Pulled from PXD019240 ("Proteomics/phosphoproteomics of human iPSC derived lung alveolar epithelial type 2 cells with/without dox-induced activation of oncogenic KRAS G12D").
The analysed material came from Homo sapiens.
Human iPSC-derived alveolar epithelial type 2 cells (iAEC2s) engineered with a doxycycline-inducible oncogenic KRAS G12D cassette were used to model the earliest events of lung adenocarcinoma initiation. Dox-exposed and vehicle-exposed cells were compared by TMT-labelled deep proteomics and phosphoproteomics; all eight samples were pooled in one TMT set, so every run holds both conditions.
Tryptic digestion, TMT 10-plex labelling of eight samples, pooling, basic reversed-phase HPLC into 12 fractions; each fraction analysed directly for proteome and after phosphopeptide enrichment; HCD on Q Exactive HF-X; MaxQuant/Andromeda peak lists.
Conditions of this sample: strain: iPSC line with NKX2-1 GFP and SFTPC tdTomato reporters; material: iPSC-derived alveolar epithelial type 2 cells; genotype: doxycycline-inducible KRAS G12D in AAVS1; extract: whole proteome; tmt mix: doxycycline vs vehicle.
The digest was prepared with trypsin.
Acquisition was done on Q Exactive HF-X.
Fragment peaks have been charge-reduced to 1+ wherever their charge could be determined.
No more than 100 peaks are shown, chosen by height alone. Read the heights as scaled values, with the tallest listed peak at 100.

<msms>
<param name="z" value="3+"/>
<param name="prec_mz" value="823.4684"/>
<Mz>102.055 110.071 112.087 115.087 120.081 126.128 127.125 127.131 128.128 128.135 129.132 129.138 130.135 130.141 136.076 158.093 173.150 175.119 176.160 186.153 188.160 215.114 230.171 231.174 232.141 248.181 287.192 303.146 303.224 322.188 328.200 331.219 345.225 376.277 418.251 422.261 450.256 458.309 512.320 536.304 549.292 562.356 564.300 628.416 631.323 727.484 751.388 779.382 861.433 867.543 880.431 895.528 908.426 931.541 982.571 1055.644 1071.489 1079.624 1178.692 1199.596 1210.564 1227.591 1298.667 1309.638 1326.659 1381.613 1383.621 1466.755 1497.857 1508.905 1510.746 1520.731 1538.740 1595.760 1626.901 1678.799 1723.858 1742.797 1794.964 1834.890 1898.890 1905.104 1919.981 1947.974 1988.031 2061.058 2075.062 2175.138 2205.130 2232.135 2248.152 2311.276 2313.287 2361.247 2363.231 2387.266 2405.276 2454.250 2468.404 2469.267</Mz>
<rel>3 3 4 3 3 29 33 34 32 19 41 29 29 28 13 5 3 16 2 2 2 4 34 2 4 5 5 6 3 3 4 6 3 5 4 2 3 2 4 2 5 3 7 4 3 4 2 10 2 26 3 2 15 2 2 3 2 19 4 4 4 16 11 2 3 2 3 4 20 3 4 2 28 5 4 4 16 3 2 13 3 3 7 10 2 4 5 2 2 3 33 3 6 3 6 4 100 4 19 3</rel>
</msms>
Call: [TMT6plex]-GYNPAEVGAAGK[TMT6plex]GYLWK[TMT6plex] (90%)
PTMs: a TMT 6/10/11-plex tag on the N-terminus, a TMT 6/10/11-plex tag on K12 and a TMT 6/10/11-plex tag on K17 | Molecular formula: C107[13C]12H181N24[15N]3O29 | Calculated monoisotopic mass: 2467.3832 Da | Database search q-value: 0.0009 | Source protein: Translation initiation factor eIF2B subunit epsilon (EIF2B5, Q13144) | Protein positions: 482-498
Ion assignments:
  102.055 immonium E
  126.128 tag reporter
  127.125 tag reporter
  127.131 tag reporter
  128.128 tag reporter
  128.135 tag reporter
  129.132 tag reporter
  129.138 tag reporter
  130.135 tag reporter
  130.141 tag reporter
  136.076 immonium Y
  230.171 intact tag
  231.174 intact tag isotope
  287.192 b1+
  376.277 y1+
  422.261 a2+
  450.256 b2+
  536.304 a3+
  562.356 y2+
  564.300 b3+
  861.433 b6+
  895.528 y5+
  1199.596 b11-NH3+
  1508.905 y10+
  1905.104 y14+
  2468.404 prec+